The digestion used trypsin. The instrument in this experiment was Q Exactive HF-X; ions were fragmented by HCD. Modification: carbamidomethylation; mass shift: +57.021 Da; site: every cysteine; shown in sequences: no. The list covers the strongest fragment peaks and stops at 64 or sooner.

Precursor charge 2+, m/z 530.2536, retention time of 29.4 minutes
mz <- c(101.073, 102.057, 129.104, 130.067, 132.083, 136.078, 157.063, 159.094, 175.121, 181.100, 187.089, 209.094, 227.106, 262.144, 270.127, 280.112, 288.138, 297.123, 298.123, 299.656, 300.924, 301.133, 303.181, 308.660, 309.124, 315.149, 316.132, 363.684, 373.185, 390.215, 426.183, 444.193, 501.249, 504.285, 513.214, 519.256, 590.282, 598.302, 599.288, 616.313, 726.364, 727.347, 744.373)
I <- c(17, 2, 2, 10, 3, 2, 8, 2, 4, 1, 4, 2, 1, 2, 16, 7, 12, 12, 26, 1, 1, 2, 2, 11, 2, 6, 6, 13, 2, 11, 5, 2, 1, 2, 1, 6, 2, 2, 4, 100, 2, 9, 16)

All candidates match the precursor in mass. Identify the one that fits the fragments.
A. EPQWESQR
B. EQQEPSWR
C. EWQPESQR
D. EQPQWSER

Candidate C.

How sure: 0.99
Fragment assignments: imm Q 101.073, a(1) 102.057, imm W 159.094, y(1) 175.121, int. PE-H2O 209.094, int. PE 227.106, a(2) 288.138, b(2)-H2O 298.123, y(5)-H2O²⁺ 299.656, y(2) 303.181, y(5)²⁺ 308.660, int. WQ 315.149, b(2) 316.132, y(6)-H2O²⁺ 363.684, y(3)-NH3 373.185, y(3) 390.215, b(3)-H2O 426.183, b(3) 444.193, y(4)-H2O 501.249, y(4) 519.256, y(5)-H2O 598.302, y(5)-NH3 599.288, y(5) 616.313, y(6)-H2O 726.364, y(6)-NH3 727.347, y(6) 744.373